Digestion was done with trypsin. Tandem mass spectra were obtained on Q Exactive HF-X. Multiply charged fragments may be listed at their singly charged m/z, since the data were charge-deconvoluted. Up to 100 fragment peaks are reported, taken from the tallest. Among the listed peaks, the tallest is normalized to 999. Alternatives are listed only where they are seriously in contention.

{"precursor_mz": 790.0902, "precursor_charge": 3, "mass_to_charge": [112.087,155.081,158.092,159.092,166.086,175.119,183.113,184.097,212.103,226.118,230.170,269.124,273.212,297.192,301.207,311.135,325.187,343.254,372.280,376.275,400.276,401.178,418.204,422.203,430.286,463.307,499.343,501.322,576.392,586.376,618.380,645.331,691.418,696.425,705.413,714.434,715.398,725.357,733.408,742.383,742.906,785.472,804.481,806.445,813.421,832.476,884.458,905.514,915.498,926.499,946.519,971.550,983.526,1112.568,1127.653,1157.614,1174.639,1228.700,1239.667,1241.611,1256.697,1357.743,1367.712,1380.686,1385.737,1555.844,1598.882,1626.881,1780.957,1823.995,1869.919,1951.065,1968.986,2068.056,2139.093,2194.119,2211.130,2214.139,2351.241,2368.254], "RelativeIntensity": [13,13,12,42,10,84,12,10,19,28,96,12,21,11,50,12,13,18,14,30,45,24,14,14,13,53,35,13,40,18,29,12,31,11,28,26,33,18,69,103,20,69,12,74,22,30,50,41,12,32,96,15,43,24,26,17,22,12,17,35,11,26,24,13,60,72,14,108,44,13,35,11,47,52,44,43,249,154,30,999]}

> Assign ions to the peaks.
175.119 (y(1)), 418.204 (y(4)), 645.331 (y(7)), 742.383 (y(8)), 813.421 (y(9)), 884.458 (y(10)), 983.526 (y(11)), 1112.568 (y(12)), 1241.611 (y(13)), 1869.919 (y(18)), 1968.986 (y(19)), 2068.056 (y(20)), 301.207 (b(1)), 400.276 (b(2)), 499.343 (b(3)), 586.376 (b(4)), 714.434 (b(5)), 785.472 (b(6)), 971.550 (b(7)), 1127.653 (b(8)), 1256.697 (b(9)), 1385.737 (b(10)), 742.906 (b(11)^2+), 1555.844 (b(12)), 1626.881 (b(13)), 1780.957 (b(15)), 926.499 (b(16)^2+), 1951.065 (b(17)), 158.092 (y(1)-NH3), 401.178 (y(4)-NH3), 725.357 (y(8)-NH3), 1380.686 (y(14)-NH3), 696.425 (b(5)-H2O), 1239.667 (b(9)-NH3), 273.212 (a(1)), 372.280 (a(2)), 1228.700 (a(9)), 1357.743 (a(10)), 1598.882 (a(13)), 2368.254 (parent), 226.118 (int(APG)), 325.187 (int(PGAV)), 112.087 (imm R-NH3), 159.092 (imm W), 230.170 (cleaved tag)

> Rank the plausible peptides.
- [+229.1629]-AVVSQAWREEVAAPGAVGGER	0.99

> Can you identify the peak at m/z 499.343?
The annotation at m/z 499.343 is b(3), which stands for the first 3 residues (AVV), charge 1+.

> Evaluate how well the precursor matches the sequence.
m/z (calc) = 790.0905; error = -0.4 ppm.

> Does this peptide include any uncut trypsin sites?
Yes; the enzyme missed 1, after R8.